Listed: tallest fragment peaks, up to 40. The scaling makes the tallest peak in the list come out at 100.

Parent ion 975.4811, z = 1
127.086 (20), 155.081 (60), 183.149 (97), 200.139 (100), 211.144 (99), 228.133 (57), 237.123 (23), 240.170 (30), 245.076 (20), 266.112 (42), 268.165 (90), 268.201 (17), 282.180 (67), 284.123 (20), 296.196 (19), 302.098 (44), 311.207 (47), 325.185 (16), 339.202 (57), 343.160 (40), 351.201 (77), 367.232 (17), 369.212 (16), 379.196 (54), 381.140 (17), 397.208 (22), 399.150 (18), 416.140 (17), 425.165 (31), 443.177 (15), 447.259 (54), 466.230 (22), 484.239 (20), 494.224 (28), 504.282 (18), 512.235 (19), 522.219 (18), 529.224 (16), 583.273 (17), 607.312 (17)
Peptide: NIDEGPLAF
Probability correct: 99%
Alternatives: none found
Modified residues: none
Molecular formula: C44H66N10O15
Mass error: +3.0 ppm
Explained intensity: 45%
Bonds covered: 5 of 8
Source protein: ATP-dependent RNA helicase A (DHX9, Q08211)
Residues: 346-354
Measured neutral mass: 974.474 Da
Order not fixed by the main ion series: N1-I2, P6-L7, A8-F9
Assignments: 200.139 -> a2; 228.133 -> b2; 237.123 -> y2; 266.112 -> internal EGP-H2O; 268.165 -> internal GPL; 282.180 -> internal PLA; 284.123 -> internal EGP; 302.098 -> internal DEG; 339.202 -> internal GPLA; 343.160 -> b3; 397.208 -> internal EGPL; 399.150 -> internal DEGP; 447.259 -> y4; 504.282 -> y5; 529.224 -> b5

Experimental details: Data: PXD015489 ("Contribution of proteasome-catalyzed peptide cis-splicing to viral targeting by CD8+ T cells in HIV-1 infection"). This one is from Homo sapiens. Protease digestion: not performed. Measured on Orbitrap Fusion Lumos.